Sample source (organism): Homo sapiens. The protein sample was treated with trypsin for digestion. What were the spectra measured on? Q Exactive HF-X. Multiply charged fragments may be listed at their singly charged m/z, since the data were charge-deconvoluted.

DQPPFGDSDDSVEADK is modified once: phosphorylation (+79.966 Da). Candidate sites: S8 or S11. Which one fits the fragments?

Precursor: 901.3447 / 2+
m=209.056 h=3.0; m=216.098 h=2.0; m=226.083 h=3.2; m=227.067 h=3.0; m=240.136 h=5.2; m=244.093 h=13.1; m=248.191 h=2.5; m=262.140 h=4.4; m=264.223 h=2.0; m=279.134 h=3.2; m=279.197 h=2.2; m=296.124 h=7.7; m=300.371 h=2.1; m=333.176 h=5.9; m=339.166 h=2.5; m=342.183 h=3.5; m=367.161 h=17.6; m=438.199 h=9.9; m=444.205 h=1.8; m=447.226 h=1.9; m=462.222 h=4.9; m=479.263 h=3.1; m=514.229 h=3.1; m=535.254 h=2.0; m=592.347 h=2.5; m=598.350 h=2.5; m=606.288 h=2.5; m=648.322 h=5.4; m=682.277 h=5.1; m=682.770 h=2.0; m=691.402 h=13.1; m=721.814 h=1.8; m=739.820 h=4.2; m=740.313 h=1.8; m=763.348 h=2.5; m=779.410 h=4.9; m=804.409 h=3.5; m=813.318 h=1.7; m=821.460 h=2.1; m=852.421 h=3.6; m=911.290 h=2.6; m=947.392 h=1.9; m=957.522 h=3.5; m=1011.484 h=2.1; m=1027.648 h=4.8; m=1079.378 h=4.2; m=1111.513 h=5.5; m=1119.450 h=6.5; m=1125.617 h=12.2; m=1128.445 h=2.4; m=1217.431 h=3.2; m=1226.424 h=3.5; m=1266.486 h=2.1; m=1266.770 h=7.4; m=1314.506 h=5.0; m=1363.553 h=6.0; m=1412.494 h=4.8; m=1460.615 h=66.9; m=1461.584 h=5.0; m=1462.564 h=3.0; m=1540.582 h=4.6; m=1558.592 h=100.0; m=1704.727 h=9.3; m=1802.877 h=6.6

Position of the modification: S8. Written out: DQPPFGDS(+79.97)DDSVEADK. Ion evidence (y6 at 648.322 and y7 at 763.348) fits S8, not S11.

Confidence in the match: confident, 99%
Peaks accounted for:
216.098	a2
226.083	b2-18
227.067	b2-17
244.093	b2
262.140	y2
333.176	y3
342.183	int PPF
438.199	b4
444.205	y4-18
462.222	y4
514.229	int PPFGD
648.322	y6
763.348	y7
947.392	y9-98
1119.450	y11-98
1217.431	y11
1363.553	y13-98
1460.615	y14-98
1540.582	y14-18
1558.592	y14